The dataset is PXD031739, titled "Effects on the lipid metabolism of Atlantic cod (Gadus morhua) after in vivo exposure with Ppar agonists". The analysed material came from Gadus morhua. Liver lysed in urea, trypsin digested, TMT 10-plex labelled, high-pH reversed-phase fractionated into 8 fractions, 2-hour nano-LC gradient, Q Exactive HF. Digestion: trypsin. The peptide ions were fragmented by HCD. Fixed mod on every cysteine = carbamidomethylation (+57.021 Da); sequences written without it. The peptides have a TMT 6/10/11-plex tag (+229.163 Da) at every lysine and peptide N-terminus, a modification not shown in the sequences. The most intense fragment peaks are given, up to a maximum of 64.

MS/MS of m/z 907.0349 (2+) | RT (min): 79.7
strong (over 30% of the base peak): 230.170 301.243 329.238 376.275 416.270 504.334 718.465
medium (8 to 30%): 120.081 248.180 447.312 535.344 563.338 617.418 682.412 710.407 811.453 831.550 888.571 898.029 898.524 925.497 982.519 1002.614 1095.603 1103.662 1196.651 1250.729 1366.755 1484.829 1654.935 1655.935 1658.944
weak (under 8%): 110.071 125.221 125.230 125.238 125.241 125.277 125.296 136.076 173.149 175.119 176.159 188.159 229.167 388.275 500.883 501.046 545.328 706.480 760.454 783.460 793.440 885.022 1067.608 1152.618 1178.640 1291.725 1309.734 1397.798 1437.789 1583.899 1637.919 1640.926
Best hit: VSFFTNGLTLGAK
How sure: 99%
Chemical formula: C79[13C]8H139N17[15N]2O22; Monoisotopic mass: 1812.0551 Da; Matched intensity: 81%; Cleavages seen: 12 of 12; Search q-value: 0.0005; Neutral mass: 1812.055 Da; Residues the ladder does not order: none
Marked peaks: {"120.08": "imm(F)", "230.17": "intact tag", "301.24": "a(1)", "329.24": "b(1)", "376.28": "y(1)", "388.28": "a(2)", "416.27": "b(2)", "447.31": "y(2)", "504.33": "y(3)", "535.34": "a(3)", "545.33": "b(3)-H2O", "563.34": "b(3)", "617.42": "y(4)", "682.41": "a(4)", "710.41": "b(4)", "718.47": "y(5)", "783.46": "a(5)", "793.44": "b(5)-H2O", "811.45": "b(5)", "831.55": "y(6)", "888.57": "y(7)", "898.03": "parent-H2O 2+", "898.52": "parent-NH3 2+", "925.50": "b(6)", "982.52": "b(7)", "1002.61": "y(8)", "1067.61": "a(8)", "1095.60": "b(8)", "1103.66": "y(9)", "1178.64": "b(9)-H2O", "1196.65": "b(9)", "1250.73": "y(10)", "1291.73": "b(10)-H2O", "1309.73": "b(10)", "1366.76": "b(11)", "1397.80": "y(11)", "1437.79": "b(12)", "1484.83": "y(12)"}